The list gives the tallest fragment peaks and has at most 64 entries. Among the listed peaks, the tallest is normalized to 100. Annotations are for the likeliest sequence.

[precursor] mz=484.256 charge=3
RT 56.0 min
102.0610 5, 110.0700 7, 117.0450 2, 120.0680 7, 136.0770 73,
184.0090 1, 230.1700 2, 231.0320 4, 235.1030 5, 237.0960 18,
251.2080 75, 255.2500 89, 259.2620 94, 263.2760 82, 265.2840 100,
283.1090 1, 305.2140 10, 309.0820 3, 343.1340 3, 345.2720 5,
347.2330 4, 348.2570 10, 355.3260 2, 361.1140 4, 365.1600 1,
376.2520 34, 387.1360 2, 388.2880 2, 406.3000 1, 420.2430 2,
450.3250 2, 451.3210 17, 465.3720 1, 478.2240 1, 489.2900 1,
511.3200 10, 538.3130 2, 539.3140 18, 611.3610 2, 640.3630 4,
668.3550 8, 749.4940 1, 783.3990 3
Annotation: y1 (451.32) | y2 (611.36) | b1 (376.25) | b2 (539.31) | b3 (668.36) | b4 (783.40) | a1 (348.26) | a2 (511.32) | a3 (640.36) | immonium Y (136.08) | intact tag (305.21)
ID: (+304.21)-AYEDGC(+57.02)K(+304.21)
Conf.: 99%
Monoisotopic mass: 1449.7419 Da
Explained intensity: 26%
Cleavages seen: 6 of 6
Neutral mass: 1449.746 Da
Residues the ladder does not order: none

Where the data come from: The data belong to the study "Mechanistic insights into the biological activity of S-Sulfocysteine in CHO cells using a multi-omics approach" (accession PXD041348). The biological material was derived from Cricetulus griseus. Conditions of this sample: run type: fraction series; strain: CHO-K1 GS; material: cells; extract: tryptic peptides, high pH reversed-phase fraction; fraction: fraction 1. Cleavage enzyme: trypsin. MS/MS acquired on timsTOF Pro.